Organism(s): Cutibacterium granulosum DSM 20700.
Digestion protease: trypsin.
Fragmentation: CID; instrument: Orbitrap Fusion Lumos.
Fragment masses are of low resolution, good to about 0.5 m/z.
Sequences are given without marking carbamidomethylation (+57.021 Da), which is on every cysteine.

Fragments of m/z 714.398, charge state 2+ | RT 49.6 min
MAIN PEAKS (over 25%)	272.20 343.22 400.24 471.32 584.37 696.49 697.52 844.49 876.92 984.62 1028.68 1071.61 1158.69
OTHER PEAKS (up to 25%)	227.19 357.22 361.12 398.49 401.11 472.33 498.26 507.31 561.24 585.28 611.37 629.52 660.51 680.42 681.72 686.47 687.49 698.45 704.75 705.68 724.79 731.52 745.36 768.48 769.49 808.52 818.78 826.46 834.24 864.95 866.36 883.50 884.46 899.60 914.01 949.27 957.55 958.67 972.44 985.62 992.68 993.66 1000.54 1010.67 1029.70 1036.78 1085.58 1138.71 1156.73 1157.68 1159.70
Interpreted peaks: 272.20 = y2 +PR | 343.22 = y3 +A | 400.24 = y4 +G | 471.32 = y5 +A | 584.37 = y6 +L | 768.48 = y8 +AI | 883.50 = y9 +D | 984.62 = y10 +T | 1071.61 = y11 +S | 1158.69 = y12 +S | 629.52 = y13++ +V | 357.22 = b4 | 731.52 = b8 | 844.49 = b9 +I | 957.55 = b10 +L | 1028.68 = b11 +A | 1085.58 = b12 +G | 1156.73 = b13 +A | 680.42 = y7-NH3 | 866.36 = y9-NH3 | 826.46 = b9-H2O | 1010.67 = b11-H2O | 1138.71 = b13-H2O | 705.68 = precursor-H2O++ | 401.11 = y4 isotope | 472.33 = y5 isotope | 585.28 = y6 isotope | 769.49 = y8 isotope | 884.46 = y9 isotope | 958.67 = b10 isotope | 985.62 = y10 isotope | 1029.70 = b11 isotope | 1157.68 = b13 isotope | 1159.70 = y12 isotope
Suggested sequence: LGVSSTDAILAGAPR (confidence 99%)
Monoisotopic mass: 1426.7780 Da
Matched intensity: 67%
Protein match: Deoxyribose-phosphate aldolase (deoC, U1FBQ4)
Position in protein: 209-223
Protein's organism: Cutibacterium granulosum
Observed mass: 1426.781 Da
Stretches of unproven order: L1-G2, P14-R15